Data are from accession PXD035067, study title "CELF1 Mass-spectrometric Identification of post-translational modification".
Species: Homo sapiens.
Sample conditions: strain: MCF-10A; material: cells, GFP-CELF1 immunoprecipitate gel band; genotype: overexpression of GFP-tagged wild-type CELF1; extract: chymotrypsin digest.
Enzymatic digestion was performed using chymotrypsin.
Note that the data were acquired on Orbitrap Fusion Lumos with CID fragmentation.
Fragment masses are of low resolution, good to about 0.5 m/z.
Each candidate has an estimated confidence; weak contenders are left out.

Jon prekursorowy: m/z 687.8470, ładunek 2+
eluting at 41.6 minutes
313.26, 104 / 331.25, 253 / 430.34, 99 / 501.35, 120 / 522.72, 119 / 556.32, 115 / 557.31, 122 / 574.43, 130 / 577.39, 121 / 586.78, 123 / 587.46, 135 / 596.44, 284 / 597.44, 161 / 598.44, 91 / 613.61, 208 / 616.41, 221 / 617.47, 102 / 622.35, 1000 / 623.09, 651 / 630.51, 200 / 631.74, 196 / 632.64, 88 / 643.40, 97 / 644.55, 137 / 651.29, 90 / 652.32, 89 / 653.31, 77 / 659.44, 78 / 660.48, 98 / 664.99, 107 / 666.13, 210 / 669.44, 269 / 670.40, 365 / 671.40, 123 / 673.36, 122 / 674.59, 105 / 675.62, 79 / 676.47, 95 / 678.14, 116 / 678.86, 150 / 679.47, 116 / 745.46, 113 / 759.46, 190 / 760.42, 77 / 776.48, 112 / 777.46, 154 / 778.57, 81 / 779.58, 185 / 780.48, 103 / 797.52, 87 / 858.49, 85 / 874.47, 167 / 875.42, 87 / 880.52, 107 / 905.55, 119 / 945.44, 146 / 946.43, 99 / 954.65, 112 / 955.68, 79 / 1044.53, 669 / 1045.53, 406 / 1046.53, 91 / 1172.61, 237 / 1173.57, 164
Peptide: IQMGSVEEAVQAL
Estimated probability: 0.99
Runners-up: -
Modified residues: none; Chemical formula: C58H99N15O21S; Theoretical neutral mass: 1373.6861 Da; Matched intensity: 33%; Cleavages seen: 6 of 12; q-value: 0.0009; From protein: Polypyrimidine tract-binding protein 1 (PTBP1, P26599); Location: 522-534; Taxon: Homo sapiens; Observed mass: 1373.679 Da
Peak labels: y(3)-H2O at 313.26 | y(3) at 331.25 | y(4) or b(4) at 430.34 | y(5) at 501.35 | b(6) at 616.41 | b(6) 13C at 617.47 | y(6) at 630.51 | parent-H2O^2 at 678.86 | b(7) at 745.46 | y(7) at 759.46 | y(7) 13C at 760.42 | y(8) at 858.49 | b(8) at 874.47 | b(8) 13C at 875.42 | b(9) or y(9) at 945.44 | b(10) at 1044.53 | b(10) 13C at 1045.53 | b(11) at 1172.61 | b(11) 13C at 1173.57